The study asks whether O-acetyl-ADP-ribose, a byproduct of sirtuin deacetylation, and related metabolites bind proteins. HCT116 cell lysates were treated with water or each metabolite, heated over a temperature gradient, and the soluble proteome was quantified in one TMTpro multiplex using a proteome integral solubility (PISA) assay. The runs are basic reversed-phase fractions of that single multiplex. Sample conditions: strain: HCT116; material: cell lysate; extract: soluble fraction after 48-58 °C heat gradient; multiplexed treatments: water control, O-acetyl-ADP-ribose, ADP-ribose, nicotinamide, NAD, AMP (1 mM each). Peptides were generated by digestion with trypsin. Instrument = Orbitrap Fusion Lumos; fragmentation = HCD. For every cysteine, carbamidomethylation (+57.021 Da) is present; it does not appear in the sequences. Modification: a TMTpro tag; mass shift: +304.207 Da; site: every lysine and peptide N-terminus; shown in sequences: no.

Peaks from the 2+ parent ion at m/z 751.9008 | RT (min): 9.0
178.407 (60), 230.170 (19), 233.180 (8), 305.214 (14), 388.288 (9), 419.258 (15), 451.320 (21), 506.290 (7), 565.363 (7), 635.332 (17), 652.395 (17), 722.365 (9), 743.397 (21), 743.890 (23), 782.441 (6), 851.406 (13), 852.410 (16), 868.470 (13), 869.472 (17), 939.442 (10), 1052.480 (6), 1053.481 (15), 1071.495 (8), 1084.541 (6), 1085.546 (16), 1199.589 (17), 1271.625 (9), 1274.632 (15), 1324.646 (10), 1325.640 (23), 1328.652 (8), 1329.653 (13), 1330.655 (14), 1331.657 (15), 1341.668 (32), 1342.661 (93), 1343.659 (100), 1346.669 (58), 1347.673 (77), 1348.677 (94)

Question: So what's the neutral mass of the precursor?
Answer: 1501.787 Da, from (m/z − 1.00728) × 2.

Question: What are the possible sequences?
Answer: NSESESNK
Confidence: high, 99%
Lower-ranked matches: none

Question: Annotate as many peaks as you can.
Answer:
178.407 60 ?
230.170 19 ?
233.180 8 ?
305.214 14 whole tag
388.288 9 ?
419.258 15 b1
451.320 21 y1
506.290 7 b2
565.363 7 y2
635.332 17 b3
652.395 17 y3
722.365 9 b4
743.397 21 ?
743.890 23 ?
782.441 6 ?
851.406 13 b5
852.410 16 ?
868.470 13 y5
869.472 17 ?
939.442 10 ?
1052.480 6 b7
1053.481 15 ?
1071.495 8 ?
1084.541 6 y7
1085.546 16 ?
1199.589 17 ?
1271.625 9 ?
1274.632 15 ?
1324.646 10 ?
1325.640 23 ?
1328.652 8 ?
1329.653 13 ?
1330.655 14 ?
1331.657 15 ?
1341.668 32 ?
1342.661 93 ?
1343.659 100 ?
1346.669 58 ?
1347.673 77 ?
1348.677 94 ?